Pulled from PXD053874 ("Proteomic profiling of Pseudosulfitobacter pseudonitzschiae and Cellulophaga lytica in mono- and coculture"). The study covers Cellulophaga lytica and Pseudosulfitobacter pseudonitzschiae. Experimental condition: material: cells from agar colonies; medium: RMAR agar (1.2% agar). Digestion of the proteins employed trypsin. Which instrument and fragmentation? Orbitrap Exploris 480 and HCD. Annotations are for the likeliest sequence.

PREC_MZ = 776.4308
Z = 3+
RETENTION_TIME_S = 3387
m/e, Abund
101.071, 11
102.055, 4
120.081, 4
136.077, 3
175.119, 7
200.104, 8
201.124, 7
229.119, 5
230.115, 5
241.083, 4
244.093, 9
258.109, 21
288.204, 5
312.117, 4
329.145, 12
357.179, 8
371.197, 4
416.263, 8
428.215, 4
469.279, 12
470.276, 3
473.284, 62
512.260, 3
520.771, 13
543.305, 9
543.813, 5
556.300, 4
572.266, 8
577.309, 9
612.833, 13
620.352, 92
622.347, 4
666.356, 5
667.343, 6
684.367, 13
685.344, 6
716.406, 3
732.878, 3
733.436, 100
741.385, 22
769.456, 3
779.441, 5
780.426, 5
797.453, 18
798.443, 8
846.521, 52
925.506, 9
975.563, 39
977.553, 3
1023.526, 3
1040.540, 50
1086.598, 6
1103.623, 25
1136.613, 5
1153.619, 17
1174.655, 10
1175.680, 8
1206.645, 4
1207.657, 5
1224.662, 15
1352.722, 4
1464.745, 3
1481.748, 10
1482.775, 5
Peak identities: 175.119 = y1 +R; 288.204 = y2 +L; 416.263 = y3 +Q; 473.284 = y4 +G; 620.352 = y5 +F; 733.436 = y6 +I; 846.521 = y7 +I; 975.563 = y8 +E; 1103.623 = y9 +Q; 1174.655 = y10 +A; 469.279 = b5; 684.367 = b7 +SQ; 797.453 = b8 +I; 925.506 = b9 +Q; 1040.540 = b10 +D; 1153.619 = b11 +L; 1224.662 = b12 +A; 1352.722 = b13 +Q; 1481.748 = b14 +E; 716.406 = y6-NH3; 1086.598 = y9-NH3; 543.305 = y9-H2O++; 666.356 = b7-H2O; 667.343 = b7-NH3; 779.441 = b8-H2O; 780.426 = b8-NH3; 1206.645 = b12-H2O; 1464.745 = b14-NH3; 769.456 = a8; 200.104 = internal AQ; 201.124 = internal DL-CO; 229.119 = internal DL; 230.115 = internal QE-CO; 244.093 = internal QD; 258.109 = internal QE; 329.145 = internal AQE; 357.179 = internal IQD; 428.215 = internal QDLA; 101.071 = imm(Q); 102.055 = imm(E); 120.081 = imm(F); 1207.657 = b12-H2O 13C
Likeliest peptide: LGLGQSQIQDLAQEIIFGQLR (very high, 99%)
Modifications: none
Calculated monoisotopic mass: 2326.2645 Da
Precursor mass error: +2.6 ppm
Share of listed intensity explained: 83%
Bond coverage: 15 of 20
From protein: Band 7 protein (Celly_1033, F0REQ7)
Protein's organism: Cellulophaga lytica
Measured neutral mass: 2326.271 Da